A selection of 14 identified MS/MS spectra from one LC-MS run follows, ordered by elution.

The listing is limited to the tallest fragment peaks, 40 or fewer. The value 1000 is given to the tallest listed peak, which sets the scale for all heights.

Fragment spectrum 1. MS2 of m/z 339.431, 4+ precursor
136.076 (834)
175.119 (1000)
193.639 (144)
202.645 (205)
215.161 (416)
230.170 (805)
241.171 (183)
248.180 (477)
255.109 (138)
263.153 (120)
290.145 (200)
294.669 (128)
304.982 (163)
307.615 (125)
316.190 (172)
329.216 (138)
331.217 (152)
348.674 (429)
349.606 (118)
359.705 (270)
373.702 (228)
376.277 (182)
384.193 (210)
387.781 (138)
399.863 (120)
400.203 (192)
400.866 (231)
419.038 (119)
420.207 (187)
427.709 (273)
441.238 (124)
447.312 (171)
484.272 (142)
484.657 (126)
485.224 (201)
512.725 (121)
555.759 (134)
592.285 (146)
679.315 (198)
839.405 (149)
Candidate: (tmt)-RDSASYRDR
Estimated confidence: 99%
Bonds covered: 7 of 8
Peak identities: 175.119 = y1+ | 136.076 = Y immonium | 230.170 = cleaved tag | 348.674 = y5++ | 427.709 = y7++ | 373.702 = b5++ | 384.193 = y6++ | 485.224 = y8++ | 290.145 = y2+ | 679.315 = y5-NH3+ | 592.285 = y4-NH3+ | 193.639 = b1++ | 484.272 = b2-NH3+ | 294.669 = b3++

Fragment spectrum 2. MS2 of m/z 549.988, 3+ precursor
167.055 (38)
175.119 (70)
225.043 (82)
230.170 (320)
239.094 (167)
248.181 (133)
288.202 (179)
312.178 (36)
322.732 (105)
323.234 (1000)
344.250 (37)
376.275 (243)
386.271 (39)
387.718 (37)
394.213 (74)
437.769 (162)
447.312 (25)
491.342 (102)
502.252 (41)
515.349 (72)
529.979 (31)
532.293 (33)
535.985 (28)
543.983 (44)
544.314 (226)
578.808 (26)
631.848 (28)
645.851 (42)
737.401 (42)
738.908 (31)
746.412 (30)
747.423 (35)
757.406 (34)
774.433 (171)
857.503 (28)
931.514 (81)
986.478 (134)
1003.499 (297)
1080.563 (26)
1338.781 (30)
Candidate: (tmt)-RSVSDNDIRK(tmt)
Estimated confidence: 90%
Bonds covered: 4 of 9
Peak identities: 323.234 = y3++ | 230.170 = cleaved tag | 1003.499 = b7+ | 376.275 = y1+ | 544.314 = prec-NH3+++ | 774.433 = b5+ | 437.769 = y5++ | 986.478 = b7-NH3+ | 515.349 = y2-NH3+ | 543.983 = prec-H2O+++ | 502.252 = b7++ | 386.271 = b1+ | 387.718 = b5++ | 757.406 = b5-NH3+ | 857.503 = y5-NH3+ | 631.848 = y9++

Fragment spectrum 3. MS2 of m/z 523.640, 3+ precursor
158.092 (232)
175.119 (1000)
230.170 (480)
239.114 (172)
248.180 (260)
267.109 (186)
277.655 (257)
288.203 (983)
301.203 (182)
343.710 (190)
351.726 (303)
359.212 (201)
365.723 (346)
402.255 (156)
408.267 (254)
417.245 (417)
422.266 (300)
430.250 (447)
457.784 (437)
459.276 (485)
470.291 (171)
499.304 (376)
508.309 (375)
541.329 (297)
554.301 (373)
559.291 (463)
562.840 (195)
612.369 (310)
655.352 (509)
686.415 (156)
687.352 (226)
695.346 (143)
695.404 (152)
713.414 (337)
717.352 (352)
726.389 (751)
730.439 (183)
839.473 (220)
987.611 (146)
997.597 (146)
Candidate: (tmt)-RTAATLATHELR
Estimated confidence: 99%
Bonds covered: 7 of 11
Peak identities: 175.119 = y1+ | 288.203 = y2+ | 726.389 = y6+ | 655.352 = y5+ | 230.170 = cleaved tag | 457.784 = b7++ | 417.245 = y3+ | 499.304 = b8-H2O++ | 508.309 = b8++ | 554.301 = y4+ | 365.723 = b5++ | 713.414 = b5-NH3+ | 612.369 = b4-NH3+ | 422.266 = b6++ | 541.329 = b3-NH3+ | 277.655 = y4++ | 158.092 = y1-NH3+ | 839.473 = y7+ | 267.109 = int. HE | 730.439 = b5+ | 239.114 = int. TH | 470.291 = b2-NH3+ | 997.597 = b8-H2O+

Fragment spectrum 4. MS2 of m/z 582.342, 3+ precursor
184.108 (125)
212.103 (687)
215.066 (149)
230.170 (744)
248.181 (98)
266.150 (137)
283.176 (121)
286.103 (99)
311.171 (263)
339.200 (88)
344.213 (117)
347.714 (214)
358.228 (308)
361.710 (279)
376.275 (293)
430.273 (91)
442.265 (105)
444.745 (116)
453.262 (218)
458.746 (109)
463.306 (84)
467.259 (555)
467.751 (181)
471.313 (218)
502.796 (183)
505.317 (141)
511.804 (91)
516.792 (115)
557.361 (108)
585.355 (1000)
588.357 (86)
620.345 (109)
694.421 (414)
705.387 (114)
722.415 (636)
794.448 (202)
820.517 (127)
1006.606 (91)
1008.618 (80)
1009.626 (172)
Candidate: (tmt)-NK(tmt)SAYFAEK(tmt)
Estimated confidence: 90%
Bonds covered: 5 of 8
Peak identities: 230.170 = cleaved tag | 376.275 = y1+ | 502.796 = b5-H2O++ | 505.317 = y2+ | 344.213 = b1+ | 430.273 = b4++ | 511.804 = b5++

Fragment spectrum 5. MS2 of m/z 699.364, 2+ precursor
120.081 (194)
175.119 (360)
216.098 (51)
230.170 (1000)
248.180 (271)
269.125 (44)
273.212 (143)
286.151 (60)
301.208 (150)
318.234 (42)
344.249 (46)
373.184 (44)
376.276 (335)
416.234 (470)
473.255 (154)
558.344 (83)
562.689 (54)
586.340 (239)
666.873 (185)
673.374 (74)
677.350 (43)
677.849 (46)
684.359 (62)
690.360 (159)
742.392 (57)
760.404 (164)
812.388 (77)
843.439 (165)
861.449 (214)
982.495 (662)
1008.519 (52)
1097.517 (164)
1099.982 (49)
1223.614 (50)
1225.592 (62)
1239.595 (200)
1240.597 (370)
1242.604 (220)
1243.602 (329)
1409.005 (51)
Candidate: (tmt)-ADGISSTFSQR
Estimated confidence: 99%
Bonds covered: 9 of 10
Peak identities: 230.170 = cleaved tag | 982.495 = y9+ | 416.234 = b2+ | 175.119 = y1+ | 586.340 = b4+ | 861.449 = b7+ | 120.081 = F immonium | 843.439 = b7-H2O+ | 760.404 = b6+ | 1097.517 = y10+ | 690.360 = prec-H2O++ | 473.255 = b3+ | 301.208 = b1+ | 273.212 = a1+ | 558.344 = a4+ | 812.388 = y7+ | 673.374 = b5+ | 286.151 = y2-NH3+ | 742.392 = b6-H2O+ | 1008.519 = b8+ | 216.098 = int. SQ | 1223.614 = b10+ | 373.184 = y3-NH3+

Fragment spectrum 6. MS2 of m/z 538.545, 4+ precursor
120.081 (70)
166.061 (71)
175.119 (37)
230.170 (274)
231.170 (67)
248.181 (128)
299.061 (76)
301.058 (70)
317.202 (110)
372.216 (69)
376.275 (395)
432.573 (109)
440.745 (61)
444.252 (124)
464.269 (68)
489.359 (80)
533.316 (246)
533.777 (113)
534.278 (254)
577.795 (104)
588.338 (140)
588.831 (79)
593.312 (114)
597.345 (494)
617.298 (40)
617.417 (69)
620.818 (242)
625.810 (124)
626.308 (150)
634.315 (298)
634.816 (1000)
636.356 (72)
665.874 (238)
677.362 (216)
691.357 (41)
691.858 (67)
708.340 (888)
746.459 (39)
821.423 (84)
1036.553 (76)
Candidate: (tmt)-SFEDIHQYREQIK(tmt)
Estimated confidence: 99%
Bonds covered: 11 of 12
Peak identities: 708.340 = b4+ | 597.345 = y7++ | 376.275 = y1+ | 230.170 = cleaved tag | 533.316 = y6++ | 665.874 = y8++ | 588.338 = y7-H2O++ | 444.252 = y8+++ | 593.312 = b3+ | 317.202 = b1+ | 821.423 = b5+ | 489.359 = y2+ | 588.831 = y7-NH3++ | 120.081 = F immonium | 617.417 = y3+ | 464.269 = b2+ | 746.459 = y4+

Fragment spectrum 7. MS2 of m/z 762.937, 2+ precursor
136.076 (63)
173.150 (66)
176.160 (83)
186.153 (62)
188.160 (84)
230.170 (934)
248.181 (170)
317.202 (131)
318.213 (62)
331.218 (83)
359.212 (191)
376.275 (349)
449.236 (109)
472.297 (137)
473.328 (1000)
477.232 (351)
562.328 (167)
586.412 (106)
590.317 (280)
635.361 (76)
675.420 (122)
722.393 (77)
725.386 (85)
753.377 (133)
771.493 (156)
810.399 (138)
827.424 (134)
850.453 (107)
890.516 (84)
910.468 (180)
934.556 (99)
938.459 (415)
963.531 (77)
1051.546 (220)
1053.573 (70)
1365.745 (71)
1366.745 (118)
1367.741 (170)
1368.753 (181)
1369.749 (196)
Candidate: (tmt)-ELYSQLGEK(tmt)
Estimated confidence: 99%
Bonds covered: 7 of 8
Peak identities: 230.170 = cleaved tag | 376.275 = y1+ | 359.212 = b1+ | 472.297 = b2+ | 675.420 = y4+ | 850.453 = b5+ | 890.516 = y6+ | 331.218 = a1+ | 963.531 = b6+ | 722.393 = b4+ | 635.361 = b3+ | 1053.573 = y7+ | 136.076 = Y immonium

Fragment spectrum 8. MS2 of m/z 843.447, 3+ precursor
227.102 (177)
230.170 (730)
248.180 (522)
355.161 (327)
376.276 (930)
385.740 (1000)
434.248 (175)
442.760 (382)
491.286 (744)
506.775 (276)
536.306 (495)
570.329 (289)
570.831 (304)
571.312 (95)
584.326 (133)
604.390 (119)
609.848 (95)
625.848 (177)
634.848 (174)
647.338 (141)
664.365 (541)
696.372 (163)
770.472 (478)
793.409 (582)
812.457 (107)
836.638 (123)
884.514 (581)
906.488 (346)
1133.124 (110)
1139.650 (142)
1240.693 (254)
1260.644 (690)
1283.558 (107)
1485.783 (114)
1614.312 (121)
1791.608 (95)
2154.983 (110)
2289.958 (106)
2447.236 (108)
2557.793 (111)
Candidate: (tmt)-RVIGDNPWTPEQLEQC(cam)K(tmt)
Estimated confidence: 99%
Bonds covered: 10 of 16
Peak identities: 385.740 = b5++ | 376.276 = y1+ | 491.286 = b7++ | 230.170 = cleaved tag | 1260.644 = y8+ | 793.409 = y4+ | 884.514 = b6+ | 664.365 = y3+ | 536.306 = y2+ | 770.472 = b5+ | 442.760 = b6++ | 906.488 = y5+ | 355.161 = int. PEQ | 625.848 = b9-H2O++ | 227.102 = int. PE | 434.248 = b6-NH3++ | 634.848 = b9++ | 647.338 = y3-NH3+ | 584.326 = b8++

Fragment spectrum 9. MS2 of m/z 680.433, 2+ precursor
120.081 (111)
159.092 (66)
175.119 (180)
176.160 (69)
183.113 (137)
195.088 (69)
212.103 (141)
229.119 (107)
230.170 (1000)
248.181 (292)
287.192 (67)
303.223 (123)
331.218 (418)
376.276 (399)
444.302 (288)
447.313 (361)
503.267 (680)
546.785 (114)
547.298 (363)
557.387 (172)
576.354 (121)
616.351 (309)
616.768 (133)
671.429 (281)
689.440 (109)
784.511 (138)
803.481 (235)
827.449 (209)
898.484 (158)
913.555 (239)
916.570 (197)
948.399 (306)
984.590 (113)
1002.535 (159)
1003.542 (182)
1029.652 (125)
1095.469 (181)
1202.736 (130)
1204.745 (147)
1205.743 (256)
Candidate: (tmt)-TILNLEAK(tmt)
Estimated confidence: 99%
Bonds covered: 7 of 7
Peak identities: 230.170 = cleaved tag | 331.218 = b1+ | 376.276 = y1+ | 447.313 = y2+ | 444.302 = b2+ | 671.429 = b4+ | 913.555 = b6+ | 803.481 = y5+ | 916.570 = y6+ | 557.387 = b3+ | 784.511 = b5+ | 1029.652 = y7+ | 303.223 = a1+ | 576.354 = y3+ | 984.590 = b7+ | 689.440 = y4+

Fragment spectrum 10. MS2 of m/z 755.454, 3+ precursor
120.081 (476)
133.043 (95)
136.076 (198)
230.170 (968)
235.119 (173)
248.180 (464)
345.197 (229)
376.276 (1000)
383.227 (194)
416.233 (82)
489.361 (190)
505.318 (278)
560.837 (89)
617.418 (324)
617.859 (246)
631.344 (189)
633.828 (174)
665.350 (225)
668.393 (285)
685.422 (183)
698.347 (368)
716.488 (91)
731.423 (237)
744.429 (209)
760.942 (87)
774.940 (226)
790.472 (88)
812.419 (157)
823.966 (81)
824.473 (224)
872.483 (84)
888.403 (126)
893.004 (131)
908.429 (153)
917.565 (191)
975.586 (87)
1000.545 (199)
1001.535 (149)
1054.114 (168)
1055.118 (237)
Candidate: (tmt)-DALRPPLQNINSVQLK(tmt)
Estimated confidence: 99%
Bonds covered: 11 of 15
Peak identities: 376.276 = y1+ | 230.170 = cleaved tag | 617.418 = y3+ | 668.393 = b4-NH3+ | 617.859 = b9++ | 731.423 = b11++ | 345.197 = b1+ | 774.940 = b12++ | 824.473 = b13++ | 383.227 = b5-NH3++ | 917.565 = y6+ | 489.361 = y2+ | 685.422 = b4+ | 716.488 = y4+ | 560.837 = b8++ | 790.472 = y12++ | 975.586 = b7-NH3+ | 416.233 = b2+

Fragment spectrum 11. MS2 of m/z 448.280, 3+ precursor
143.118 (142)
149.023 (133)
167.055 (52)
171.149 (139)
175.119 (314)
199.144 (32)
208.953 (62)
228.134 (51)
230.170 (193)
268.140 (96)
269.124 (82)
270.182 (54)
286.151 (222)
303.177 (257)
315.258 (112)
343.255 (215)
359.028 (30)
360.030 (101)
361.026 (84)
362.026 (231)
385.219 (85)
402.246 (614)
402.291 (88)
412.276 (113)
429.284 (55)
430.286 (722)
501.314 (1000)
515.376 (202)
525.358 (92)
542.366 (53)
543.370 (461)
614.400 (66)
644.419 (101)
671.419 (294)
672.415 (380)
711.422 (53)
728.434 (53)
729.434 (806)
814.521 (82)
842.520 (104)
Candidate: (tmt)-LSLEGIVVQR
Estimated confidence: 99%
Bonds covered: 9 of 9
Peak identities: 501.314 = y4+ | 729.434 = b5+ | 430.286 = b2+ | 402.246 = y3+ | 543.370 = b3+ | 672.415 = b4+ | 175.119 = y1+ | 671.419 = y6+ | 303.177 = y2+ | 286.151 = y2-NH3+ | 343.255 = b1+ | 515.376 = a3+ | 230.170 = cleaved tag | 171.149 = int. VV-CO | 412.276 = b2-H2O+ | 315.258 = a1+ | 842.520 = b6+ | 644.419 = a4+ | 525.358 = b3-H2O+ | 402.291 = a2+ | 385.219 = y3-NH3+ | 814.521 = a6+ | 614.400 = y5+ | 270.182 = int. GIV | 711.422 = b5-H2O+ | 228.134 = int. VQ | 199.144 = int. VV

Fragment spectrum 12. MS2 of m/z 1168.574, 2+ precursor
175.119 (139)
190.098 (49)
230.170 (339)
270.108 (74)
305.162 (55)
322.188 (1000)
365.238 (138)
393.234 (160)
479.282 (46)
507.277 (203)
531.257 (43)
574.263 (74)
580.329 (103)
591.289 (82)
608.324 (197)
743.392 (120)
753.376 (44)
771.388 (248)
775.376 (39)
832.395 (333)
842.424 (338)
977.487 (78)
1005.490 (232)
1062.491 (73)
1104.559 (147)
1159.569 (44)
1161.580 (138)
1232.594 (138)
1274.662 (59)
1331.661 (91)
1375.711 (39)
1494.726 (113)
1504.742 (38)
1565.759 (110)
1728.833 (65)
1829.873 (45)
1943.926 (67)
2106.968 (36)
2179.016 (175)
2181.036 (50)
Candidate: (tmt)-YNTYAYVGLTEGPSPGDFR
Estimated confidence: 99%
Bonds covered: 15 of 18
Peak identities: 322.188 = y2+ | 230.170 = cleaved tag | 842.424 = b5+ | 832.395 = y8+ | 771.388 = b4+ | 1005.490 = b6+ | 507.277 = b2+ | 608.324 = b3+ | 393.234 = b1+ | 1104.559 = b7+ | 175.119 = y1+ | 1161.580 = b8+ | 1232.594 = y12+ | 365.238 = a1+ | 743.392 = a4+ | 1494.726 = y14+ | 1565.759 = y15+ | 580.329 = a3+ | 1331.661 = y13+ | 591.289 = y5+ | 574.263 = y5-NH3+ | 270.108 = int. PGD | 1062.491 = y10+ | 1943.926 = y18+ | 1728.833 = y16+ | 1274.662 = b9+ | 305.162 = y2-NH3+ | 479.282 = a2+ | 1829.873 = y17+ | 753.376 = b4-H2O+ | 1159.569 = prec-H2O++ | 775.376 = y7+ | 1375.711 = b10+ | 1504.742 = b11+

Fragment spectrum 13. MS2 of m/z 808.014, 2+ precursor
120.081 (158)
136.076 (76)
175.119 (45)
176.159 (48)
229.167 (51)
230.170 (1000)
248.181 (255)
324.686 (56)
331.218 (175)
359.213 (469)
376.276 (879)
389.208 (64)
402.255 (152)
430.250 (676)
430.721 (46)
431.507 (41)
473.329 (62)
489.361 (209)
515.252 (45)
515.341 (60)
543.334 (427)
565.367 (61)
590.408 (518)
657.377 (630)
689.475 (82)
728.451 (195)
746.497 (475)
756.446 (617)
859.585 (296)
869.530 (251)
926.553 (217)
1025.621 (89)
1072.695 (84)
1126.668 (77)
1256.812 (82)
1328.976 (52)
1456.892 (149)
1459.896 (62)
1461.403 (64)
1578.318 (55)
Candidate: (tmt)-EAINVIGVTLK(tmt)
Estimated confidence: 99%
Bonds covered: 10 of 10
Peak identities: 230.170 = cleaved tag | 376.276 = y1+ | 430.250 = b2+ | 657.377 = b4+ | 756.446 = b5+ | 590.408 = y3+ | 746.497 = y5+ | 359.213 = b1+ | 543.334 = b3+ | 859.585 = y6+ | 869.530 = b6+ | 926.553 = b7+ | 489.361 = y2+ | 728.451 = a5+ | 331.218 = a1+ | 402.255 = a2+ | 1025.621 = b8+ | 1072.695 = y8+ | 689.475 = y4+ | 1256.812 = y10+ | 1126.668 = b9+ | 515.341 = a3+

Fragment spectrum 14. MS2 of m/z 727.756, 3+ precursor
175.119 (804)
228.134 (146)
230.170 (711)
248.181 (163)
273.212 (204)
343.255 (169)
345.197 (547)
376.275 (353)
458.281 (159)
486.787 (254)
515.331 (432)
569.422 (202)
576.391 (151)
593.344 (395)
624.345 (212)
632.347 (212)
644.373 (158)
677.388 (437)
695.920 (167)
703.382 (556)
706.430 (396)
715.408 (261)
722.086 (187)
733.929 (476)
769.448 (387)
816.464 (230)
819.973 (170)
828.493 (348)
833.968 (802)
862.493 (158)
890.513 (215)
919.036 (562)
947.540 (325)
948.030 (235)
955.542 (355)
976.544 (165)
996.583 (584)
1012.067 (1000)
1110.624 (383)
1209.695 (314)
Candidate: (tmt)-DISSALRVNPALAELNLR
Estimated confidence: 99%
Bonds covered: 15 of 17
Peak identities: 175.119 = y1+ | 833.968 = b14++ | 230.170 = cleaved tag | 996.583 = y9+ | 919.036 = y17++ | 703.382 = b5+ | 345.197 = b1+ | 733.929 = b12++ | 677.388 = b11++ | 515.331 = y4+ | 593.344 = b9++ | 769.448 = b13++ | 1110.624 = y10+ | 955.542 = b7-NH3+ | 828.493 = y7+ | 947.540 = b16++ | 1209.695 = y11+ | 715.408 = y6+ | 486.787 = b7++ | 816.464 = b6+ | 890.513 = b15++ | 632.347 = b4+ | 722.086 = prec-NH3+++ | 458.281 = b2+ | 862.493 = y16++ | 644.373 = y5+ | 228.134 = int. LN

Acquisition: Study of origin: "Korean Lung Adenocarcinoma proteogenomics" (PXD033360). The sample analysed here came from Homo sapiens. Conditions of this sample: material: lung tissue; clinical group: never-smoker lung adenocarcinoma without EGFR or ALK alteration; extract: tryptic peptides, high-pH reversed-phase fraction, global proteome; fraction: 12. The digesting enzyme was trypsin. Fragment spectra were generated by HCD and measured on Q Exactive.